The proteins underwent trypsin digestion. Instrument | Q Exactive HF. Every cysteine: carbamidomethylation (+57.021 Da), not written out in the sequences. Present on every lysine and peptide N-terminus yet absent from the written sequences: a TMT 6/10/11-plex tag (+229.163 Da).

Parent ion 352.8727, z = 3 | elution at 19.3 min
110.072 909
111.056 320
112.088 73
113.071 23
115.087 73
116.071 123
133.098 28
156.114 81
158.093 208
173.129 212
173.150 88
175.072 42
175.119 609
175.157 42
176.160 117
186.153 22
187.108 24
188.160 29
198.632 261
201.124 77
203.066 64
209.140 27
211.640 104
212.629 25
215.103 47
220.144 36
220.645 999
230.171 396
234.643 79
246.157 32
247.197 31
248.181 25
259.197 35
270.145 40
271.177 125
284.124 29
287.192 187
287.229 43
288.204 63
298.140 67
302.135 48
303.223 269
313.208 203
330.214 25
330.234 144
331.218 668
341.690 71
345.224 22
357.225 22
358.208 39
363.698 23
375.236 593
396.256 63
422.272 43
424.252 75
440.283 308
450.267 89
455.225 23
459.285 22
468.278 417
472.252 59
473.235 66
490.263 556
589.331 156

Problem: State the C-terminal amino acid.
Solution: Arginine (R).

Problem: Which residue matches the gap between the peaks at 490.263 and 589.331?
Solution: A residue mass of 99.068, that of valine (V), matches the observed gap of 99.068.

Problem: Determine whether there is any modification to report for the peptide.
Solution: No modifications to list.

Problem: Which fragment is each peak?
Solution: y1+ (175.119); y2+ (288.204); y3+ (375.236); y4+ (490.263); y5+ (589.331); y6++ (363.698); b1+ (331.218); b2+ (468.278); b2++ (234.643); b4++ (341.690); y1-NH3+ (158.093); y2-NH3+ (271.177); y3-H2O+ (357.225); y3-NH3+ (358.208); y4-H2O+ (472.252); y4-NH3+ (473.235); b2-H2O+ (450.267); a1+ (303.223); a2+ (440.283); int(SL-CO) (173.129); int(DS-CO) (175.072); int(VD-CO) (187.108); int(SL) (201.124); int(DS) (203.066); int(VD) (215.103); int(VDS-H2O) (284.124); int(VDS) (302.135); immonium H (110.072); immonium R-NH3 (112.088); cleaved tag (230.171)

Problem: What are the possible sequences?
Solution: THVDSLR
Probability: 99%
Close rivals: nothing close

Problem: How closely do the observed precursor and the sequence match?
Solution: Calculation gives m/z 352.8715, hence an error of +3.4 ppm.

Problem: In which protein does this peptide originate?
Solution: Apolipoprotein A-I (Apoa1, Q00623), residues 177 to 183.

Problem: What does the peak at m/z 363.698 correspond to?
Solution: Peak m/z 363.698 -> y6++: the last 6 residues (HVDSLR), charge 2+.